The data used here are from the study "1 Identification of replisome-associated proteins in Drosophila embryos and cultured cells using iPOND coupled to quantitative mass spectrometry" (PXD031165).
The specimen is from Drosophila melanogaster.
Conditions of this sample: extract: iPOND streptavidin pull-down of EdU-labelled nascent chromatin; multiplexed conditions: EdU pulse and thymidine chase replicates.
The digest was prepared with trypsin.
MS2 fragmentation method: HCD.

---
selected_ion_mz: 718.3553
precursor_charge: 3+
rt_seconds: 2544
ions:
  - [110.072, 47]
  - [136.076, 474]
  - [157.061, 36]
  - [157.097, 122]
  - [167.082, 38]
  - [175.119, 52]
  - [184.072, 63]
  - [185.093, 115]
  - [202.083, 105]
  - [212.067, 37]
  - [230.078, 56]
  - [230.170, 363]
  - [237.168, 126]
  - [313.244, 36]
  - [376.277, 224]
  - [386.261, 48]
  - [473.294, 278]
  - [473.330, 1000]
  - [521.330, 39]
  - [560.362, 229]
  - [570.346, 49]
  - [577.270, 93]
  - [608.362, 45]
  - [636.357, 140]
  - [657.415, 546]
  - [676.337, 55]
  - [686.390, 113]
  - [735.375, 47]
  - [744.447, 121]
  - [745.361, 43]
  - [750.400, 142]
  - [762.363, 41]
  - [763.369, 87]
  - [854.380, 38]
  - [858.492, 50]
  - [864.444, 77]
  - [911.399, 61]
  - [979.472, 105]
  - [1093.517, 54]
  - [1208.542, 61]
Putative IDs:
1. DK(+229.16)YNNDNDSNSPSPK(+229.16)	near certain, 99%
Elemental formula: C84[13C]8H143N23[15N]2O34; Theoretical neutral mass: 2152.0438 Da; Error: +0.1 ppm; Share of listed intensity explained: 84%; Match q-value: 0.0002; From protein: Rab11 interacting protein, isoform A (Rip11, Q9VWS3); Location: 710-724; Protein's organism: Drosophila melanogaster; Measured neutral mass: 2152.044 Da; Residues the ladder does not order: D1-K2
What each peak is:
* 473.330 = y2
* 657.415 = y4
* 136.076 = imm. Y
* 230.170 = whole tag
* 473.294 = b2
* 560.362 = y3
* 376.277 = y1
* 750.400 = b4
* 636.357 = b3
* 237.168 = y2^2
* 157.097 = internal-SP-CO
* 744.447 = y5
* 185.093 = internal-SP
* 979.472 = b6
* 202.083 = internal-SN
* 864.444 = b5
* 184.072 = internal-SN-H2O
* 1208.542 = b8
* 230.078 = internal-ND
* 1093.517 = b7
* 858.492 = y6
* 608.362 = a3
* 521.330 = internal-K(+229.16)Y
* 167.082 = internal-SP-H2O